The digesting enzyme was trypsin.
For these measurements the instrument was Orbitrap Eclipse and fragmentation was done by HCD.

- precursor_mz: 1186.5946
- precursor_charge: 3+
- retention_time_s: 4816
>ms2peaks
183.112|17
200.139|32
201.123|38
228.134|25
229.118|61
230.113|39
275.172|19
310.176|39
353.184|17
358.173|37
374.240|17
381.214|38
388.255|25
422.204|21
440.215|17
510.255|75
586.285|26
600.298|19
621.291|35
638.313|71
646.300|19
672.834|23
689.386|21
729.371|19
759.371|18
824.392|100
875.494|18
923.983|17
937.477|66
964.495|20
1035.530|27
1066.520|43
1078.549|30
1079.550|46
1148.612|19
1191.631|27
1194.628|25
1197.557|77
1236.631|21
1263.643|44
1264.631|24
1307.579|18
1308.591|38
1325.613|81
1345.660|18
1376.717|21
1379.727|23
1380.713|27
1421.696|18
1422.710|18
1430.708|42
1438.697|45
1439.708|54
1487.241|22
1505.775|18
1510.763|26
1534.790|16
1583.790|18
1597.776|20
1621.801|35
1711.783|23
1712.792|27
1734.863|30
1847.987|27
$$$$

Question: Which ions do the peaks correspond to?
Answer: 310.176 y2 +YK | 381.214 y3 +A | 510.255 y4 +E | 638.313 y5 +Q | 824.392 y6 +W | 937.477 y7 +L | 1066.520 y8 +E | 1197.557 y9 +M | 1325.613 y10 +Q | 1438.697 y11 +I | 1711.783 y14 +DSA | 229.118 b2 +VE | 586.285 b5 +TQQ | 672.834 b11++ | 729.371 b12++ +L | 923.983 b15++ +YLL | 621.291 y5-NH3 | 1308.591 y10-NH3 | 1421.696 y11-NH3 | 440.215 b4-H2O | 1439.708 b12-H2O | 201.123 a2 | 230.113 int. TQ | 358.173 int. TQQ | 1422.710 y11-NH3 isotope | 1712.792 y14 isotope

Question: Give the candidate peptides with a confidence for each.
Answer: VETQQLC(cam)LDTRLYLLDSAIQMELWQEAYK
ID confidence: 99%
Alternatives: n/a

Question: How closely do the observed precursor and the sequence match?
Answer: Taking 1186.5933 as the calculated m/z, the error equals +1.1 ppm.